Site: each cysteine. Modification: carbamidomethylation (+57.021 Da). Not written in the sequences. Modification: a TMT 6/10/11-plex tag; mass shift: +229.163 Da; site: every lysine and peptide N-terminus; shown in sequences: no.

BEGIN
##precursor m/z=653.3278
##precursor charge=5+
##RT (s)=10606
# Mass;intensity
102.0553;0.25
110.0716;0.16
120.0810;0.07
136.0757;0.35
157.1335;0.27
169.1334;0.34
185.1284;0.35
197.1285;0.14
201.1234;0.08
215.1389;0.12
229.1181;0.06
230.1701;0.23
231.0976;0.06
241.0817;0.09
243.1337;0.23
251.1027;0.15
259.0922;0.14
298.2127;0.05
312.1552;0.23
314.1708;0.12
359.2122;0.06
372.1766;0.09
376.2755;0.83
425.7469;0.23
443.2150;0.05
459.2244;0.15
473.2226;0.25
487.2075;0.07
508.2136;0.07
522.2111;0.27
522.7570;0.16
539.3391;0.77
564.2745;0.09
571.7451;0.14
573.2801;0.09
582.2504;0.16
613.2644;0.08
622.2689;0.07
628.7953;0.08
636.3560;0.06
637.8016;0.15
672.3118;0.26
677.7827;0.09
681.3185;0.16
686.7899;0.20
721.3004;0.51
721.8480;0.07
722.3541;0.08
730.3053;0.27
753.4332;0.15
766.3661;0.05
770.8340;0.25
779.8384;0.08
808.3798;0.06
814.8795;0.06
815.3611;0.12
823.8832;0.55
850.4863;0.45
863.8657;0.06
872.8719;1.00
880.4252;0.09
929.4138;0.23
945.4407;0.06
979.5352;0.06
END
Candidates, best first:
* EHS[Phospho]NEHVTESVADLLALEEPVDYK (prob. 0.99)
Formula: C134[13C]8H223N32[15N]2O51P
Calculated monoisotopic mass: 3261.5848 Da
Intensity explained: 91%
Bond coverage: 16 of 23
Organism: Mus musculus
Precursor neutral mass: 3261.603 Da
Residues the ladder does not order: H2-H6, L15-A16, L17-E18, V21-D22
Fragment ions: {"872.87": "b13++", "376.28": "y1+", "539.34": "y2+", "823.88": "b13-H3PO4++", "721.30": "b10-H2O++", "850.49": "y5+", "136.08": "Y immonium", "185.13": "internal LA", "169.13": "internal PV-CO", "157.13": "internal LA-CO", "522.21": "b6++", "730.31": "b10++", "102.06": "E immonium", "770.83": "b11-H2O++", "473.22": "b6-H3PO4++", "312.16": "internal PVD", "243.13": "internal LE", "929.41": "b14++", "230.17": "whole tag", "425.75": "y5++", "686.79": "b9++", "681.32": "b16+++", "582.25": "b13+++", "110.07": "H immonium", "522.76": "b7-H3PO4++", "637.80": "b9-H3PO4++", "753.43": "y4+", "259.09": "internal EE", "197.13": "internal PV", "571.75": "b7++", "815.36": "b12++", "314.17": "internal ALE", "215.14": "internal LE-CO", "241.08": "internal EE-H2O", "372.18": "internal LEE", "880.43": "b14-H3PO4++", "677.78": "b9-H2O++", "573.28": "b8-H3PO4++", "613.26": "b8-H2O++", "201.12": "internal VT", "779.84": "b11++", "622.27": "b8++", "487.21": "b10+++", "863.87": "b13-H2O++", "979.54": "y6+", "359.21": "b1+", "945.44": "b6-H3PO4+", "808.38": "b5-H3PO4+", "229.12": "internal DL", "636.36": "y3-H2O+", "231.10": "internal TE", "298.21": "internal LLA", "766.37": "b12-H3PO4++", "443.22": "internal ALEE"}

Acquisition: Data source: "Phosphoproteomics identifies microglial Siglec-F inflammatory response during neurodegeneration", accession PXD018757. The sample comes from Mus musculus. Peptides were generated by digestion with trypsin. Peptide fragmentation: HCD.